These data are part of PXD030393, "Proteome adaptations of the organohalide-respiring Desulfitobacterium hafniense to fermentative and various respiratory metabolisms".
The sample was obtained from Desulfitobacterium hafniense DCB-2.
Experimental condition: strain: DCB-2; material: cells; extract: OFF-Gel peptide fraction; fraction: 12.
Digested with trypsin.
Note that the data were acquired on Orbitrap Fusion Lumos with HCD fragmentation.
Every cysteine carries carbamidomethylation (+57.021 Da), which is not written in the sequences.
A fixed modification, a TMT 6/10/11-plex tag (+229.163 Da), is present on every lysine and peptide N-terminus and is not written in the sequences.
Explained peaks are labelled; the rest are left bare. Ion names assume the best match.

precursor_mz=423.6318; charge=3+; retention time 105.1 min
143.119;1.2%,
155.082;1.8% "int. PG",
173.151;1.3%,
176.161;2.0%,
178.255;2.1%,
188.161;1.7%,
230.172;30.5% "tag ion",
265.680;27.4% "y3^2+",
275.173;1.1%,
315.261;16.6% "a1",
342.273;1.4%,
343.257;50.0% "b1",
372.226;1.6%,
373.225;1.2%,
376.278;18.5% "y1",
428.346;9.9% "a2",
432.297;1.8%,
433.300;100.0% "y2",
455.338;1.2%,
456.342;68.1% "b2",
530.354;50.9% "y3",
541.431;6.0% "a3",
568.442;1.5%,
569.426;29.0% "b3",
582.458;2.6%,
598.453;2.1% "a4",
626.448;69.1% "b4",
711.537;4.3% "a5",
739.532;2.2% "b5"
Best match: LLIGIPGK
Est. probability: 0.99
Calculated monoisotopic mass: 1267.8633 Da; Precursor mass error: +8.1 ppm; Share of listed intensity explained: 96%; Bond coverage: 7 of 7; Protein match: Endonuclease MutS2 (mutS2, B8G0M9); Location: 479-486; Stretches of unproven order: none